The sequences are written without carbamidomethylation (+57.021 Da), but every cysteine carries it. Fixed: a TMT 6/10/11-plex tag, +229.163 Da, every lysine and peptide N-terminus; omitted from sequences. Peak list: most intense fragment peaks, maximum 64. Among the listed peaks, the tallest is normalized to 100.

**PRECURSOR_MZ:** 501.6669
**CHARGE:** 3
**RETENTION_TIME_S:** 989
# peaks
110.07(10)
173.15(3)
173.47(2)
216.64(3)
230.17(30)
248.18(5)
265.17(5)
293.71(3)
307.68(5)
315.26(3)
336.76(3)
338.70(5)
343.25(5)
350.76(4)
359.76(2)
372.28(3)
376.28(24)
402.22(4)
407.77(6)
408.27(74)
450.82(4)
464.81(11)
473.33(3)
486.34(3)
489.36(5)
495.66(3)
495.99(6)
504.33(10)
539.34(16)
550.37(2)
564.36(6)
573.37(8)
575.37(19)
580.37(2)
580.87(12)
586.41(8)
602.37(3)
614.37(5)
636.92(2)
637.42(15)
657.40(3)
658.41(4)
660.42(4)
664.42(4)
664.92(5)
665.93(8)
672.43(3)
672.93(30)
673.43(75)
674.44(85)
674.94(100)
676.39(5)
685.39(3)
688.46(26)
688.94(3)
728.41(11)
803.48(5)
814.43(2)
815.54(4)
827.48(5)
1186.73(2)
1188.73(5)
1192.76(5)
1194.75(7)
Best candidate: LKDIAQK
Estimated confidence: high
Calculated mass: 1501.9800 Da; Precursor mass error: -0.8 ppm; Backbone bonds with an ion: 6 of 6; Observed mass: 1501.979 Da
Explained peaks:
230.17 → cleaved tag
315.26 → a1
343.25 → b1
350.76 → b2++
376.28 → y1
408.27 → b3++
464.81 → b4++
495.66 → precursor-H2O+++
495.99 → precursor-NH3+++
504.33 → y2
564.36 → b6++
575.37 → y3
580.87 → y6++
688.46 → y4
803.48 → y5
815.54 → b3

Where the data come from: Sample origin: Thermochaetoides thermophila. Sample conditions: strain: CGMCC 3.17990; material: mycelium; medium: CCM medium; time: 3 days growth; temperature: 30, 50 and 55 °C mixed in one TMT set; fraction: 2. Proteins were subjected to digestion with trypsin. Fragmentation: HCD; instrument: Q Exactive Plus.